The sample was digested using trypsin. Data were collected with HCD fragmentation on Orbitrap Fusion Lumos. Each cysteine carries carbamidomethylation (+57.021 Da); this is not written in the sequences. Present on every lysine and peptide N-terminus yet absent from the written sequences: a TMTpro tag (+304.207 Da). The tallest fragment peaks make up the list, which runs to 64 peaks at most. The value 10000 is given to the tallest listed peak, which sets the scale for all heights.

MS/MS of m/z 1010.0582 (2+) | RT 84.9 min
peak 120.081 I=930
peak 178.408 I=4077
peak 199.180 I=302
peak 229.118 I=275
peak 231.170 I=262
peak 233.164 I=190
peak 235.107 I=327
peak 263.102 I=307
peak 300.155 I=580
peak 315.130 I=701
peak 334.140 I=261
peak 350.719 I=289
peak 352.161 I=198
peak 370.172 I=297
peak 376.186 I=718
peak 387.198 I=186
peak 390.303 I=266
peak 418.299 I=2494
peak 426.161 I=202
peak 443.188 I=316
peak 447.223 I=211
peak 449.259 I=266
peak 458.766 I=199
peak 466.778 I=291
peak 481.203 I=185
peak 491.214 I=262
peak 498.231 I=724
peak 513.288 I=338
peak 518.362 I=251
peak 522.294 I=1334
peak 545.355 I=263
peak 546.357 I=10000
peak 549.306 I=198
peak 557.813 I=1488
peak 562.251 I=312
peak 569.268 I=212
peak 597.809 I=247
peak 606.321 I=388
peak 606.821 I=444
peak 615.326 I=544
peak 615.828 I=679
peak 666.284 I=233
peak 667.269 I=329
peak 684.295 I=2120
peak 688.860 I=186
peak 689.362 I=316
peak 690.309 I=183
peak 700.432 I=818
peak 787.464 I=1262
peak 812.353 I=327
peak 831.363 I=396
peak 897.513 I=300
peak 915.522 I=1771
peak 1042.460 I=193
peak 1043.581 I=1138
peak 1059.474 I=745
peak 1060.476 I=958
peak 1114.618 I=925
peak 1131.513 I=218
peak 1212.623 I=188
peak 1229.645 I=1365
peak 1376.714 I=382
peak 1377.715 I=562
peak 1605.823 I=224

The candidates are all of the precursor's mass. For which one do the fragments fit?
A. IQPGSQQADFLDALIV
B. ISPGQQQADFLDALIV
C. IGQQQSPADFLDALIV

A = IQPGSQQADFLDALIV.

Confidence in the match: confident, 99%
Matched peaks: 546.357 = b(2), 418.299 = b(1), 915.522 = b(6), 1229.645 = b(9), 787.464 = b(5), 1043.581 = b(7), 120.081 = imm(F), 1114.618 = b(8), 700.432 = b(4), 498.231 = int PGSQQ, 376.186 = int DFL, 315.130 = int QAD, 300.155 = int LDA, 1377.715 = b(10) isotope, 1376.714 = b(10), 235.107 = int DF-CO, 443.188 = int QQAD, 263.102 = int DF, 897.513 = b(6)-H2O, 370.172 = int QPGS, 229.118 = int LD, 390.303 = a(1), 231.170 = y(2), 491.214 = int DFLD, 334.140 = int ADF, 518.362 = a(2), 569.268 = int PGSQQA, 447.223 = int ADFL, 1212.623 = b(9)-NH3